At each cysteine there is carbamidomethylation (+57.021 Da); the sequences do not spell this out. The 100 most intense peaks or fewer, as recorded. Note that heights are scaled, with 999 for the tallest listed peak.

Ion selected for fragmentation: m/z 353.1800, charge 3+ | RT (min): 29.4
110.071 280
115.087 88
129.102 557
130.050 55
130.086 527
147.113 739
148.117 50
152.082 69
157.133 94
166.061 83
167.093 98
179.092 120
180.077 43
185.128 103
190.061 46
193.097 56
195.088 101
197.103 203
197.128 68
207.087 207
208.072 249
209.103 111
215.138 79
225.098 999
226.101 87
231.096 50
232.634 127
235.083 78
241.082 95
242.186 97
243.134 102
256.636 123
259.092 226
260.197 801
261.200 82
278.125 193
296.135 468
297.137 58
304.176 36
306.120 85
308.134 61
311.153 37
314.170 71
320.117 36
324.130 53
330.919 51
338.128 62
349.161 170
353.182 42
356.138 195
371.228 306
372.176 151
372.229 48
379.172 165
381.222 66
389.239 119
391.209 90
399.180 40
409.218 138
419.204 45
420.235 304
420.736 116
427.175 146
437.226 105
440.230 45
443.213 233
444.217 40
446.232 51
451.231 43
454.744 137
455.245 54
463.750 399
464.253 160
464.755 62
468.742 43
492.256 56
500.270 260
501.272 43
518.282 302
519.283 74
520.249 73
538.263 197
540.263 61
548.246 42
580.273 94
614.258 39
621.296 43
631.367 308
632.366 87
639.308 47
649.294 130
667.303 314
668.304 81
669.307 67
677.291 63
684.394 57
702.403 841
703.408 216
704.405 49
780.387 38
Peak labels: y1+ 147.113, y2+ 260.197, y3+ 389.239, y4+ 518.282, y5+ 631.367, y6+ 702.403, y7++ 420.235, y8++ 463.750, b3+ 356.138, b4+ 427.175, b5+ 540.263, y1-H2O+ 129.102, y1-NH3+ 130.086, y2-H2O+ 242.186, y3-H2O+ 371.228, y4-H2O+ 500.270, y6-H2O+ 684.394, y8-H2O++ 454.744, b3-H2O+ 338.128, a4+ 399.180, prec+++ 353.182, int. AL-CO 157.133, int. AL 185.128, int. SH-CO 197.103, int. SH-H2O 207.087, int. HA 209.103, int. LE-CO 215.138, int. SH 225.098, int. EE-CO 231.096, int. EE-H2O 241.082, int. LE 243.134, int. EE 259.092, int. SHA-H2O 278.125, int. SHA 296.135, int. ALE 314.170, int. LEE 372.176, int. SHAL 409.218, int. ALEE 443.213, int. HALE 451.231, imm H 110.071, y1+ isotope 148.117, int. SH isotope 226.101, y2+ isotope 261.200, int. SHA isotope 297.137, y3-H2O+ isotope 372.229, y7++ isotope 420.736, int. ALEE isotope 444.217, y8-H2O++ isotope 455.245, y8++ isotope 464.253, y8++ 2nd isotope 464.755, y4-H2O+ isotope 501.272, y4+ isotope 519.283, y5+ isotope 632.366, y6+ isotope 703.408, y6+ 2nd isotope 704.405
What it could be:
1. MSHALEEIK | probable
Error: -8.7 ppm
Matched intensity: 75%
Backbone bonds with an ion: 8 of 8
Species: Homo sapiens
Precursor neutral mass: 1056.518 Da

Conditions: Taxon: Homo sapiens. Digestion of the proteins employed trypsin. The fragments were produced by HCD.